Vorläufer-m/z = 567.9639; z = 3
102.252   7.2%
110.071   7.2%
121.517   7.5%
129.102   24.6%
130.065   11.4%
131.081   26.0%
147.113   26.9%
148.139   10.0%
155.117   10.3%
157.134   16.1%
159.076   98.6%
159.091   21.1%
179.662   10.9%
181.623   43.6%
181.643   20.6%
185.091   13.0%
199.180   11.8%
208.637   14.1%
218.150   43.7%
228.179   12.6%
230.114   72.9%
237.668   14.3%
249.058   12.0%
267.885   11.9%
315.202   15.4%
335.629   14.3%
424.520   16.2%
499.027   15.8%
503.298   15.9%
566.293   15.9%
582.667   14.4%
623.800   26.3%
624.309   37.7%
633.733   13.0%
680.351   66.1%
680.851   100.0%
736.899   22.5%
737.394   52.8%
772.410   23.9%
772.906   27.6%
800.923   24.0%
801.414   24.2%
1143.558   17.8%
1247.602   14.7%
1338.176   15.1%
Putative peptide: TGAIIDEEVRDWVAK
Conf.: 99%
Other contenders: none
Modified residues: none
Mass error: -2.0 ppm
Bond coverage: 9 of 14
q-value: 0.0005
Precursor neutral mass: 1700.870 Da
Peak annotations: y1-H2O = 129.10 | a2 = 131.08 | y1 = 147.11 | b2 = 159.08 | imm(W) = 159.09 | y2 = 218.15 | b3 = 230.11 | y4 = 503.30 | y9++ = 566.29 | y10++ = 623.80 | y11++ = 680.35 | y11++ M+1 = 680.85 | y13++ = 772.41 | y13++ M+1 = 772.91 | y14++ = 800.92

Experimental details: This sample is of Arabidopsis thaliana origin. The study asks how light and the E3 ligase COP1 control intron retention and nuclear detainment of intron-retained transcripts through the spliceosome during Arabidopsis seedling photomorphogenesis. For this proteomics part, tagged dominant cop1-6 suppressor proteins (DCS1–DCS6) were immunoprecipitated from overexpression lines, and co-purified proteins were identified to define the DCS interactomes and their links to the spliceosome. The sample: genotype: DCS3 overexpression (HA tag); treatment: immunoprecipitation bait DCS3 (HA tag). Proteolytic enzyme: trypsin. These are HCD spectra acquired on Orbitrap Fusion.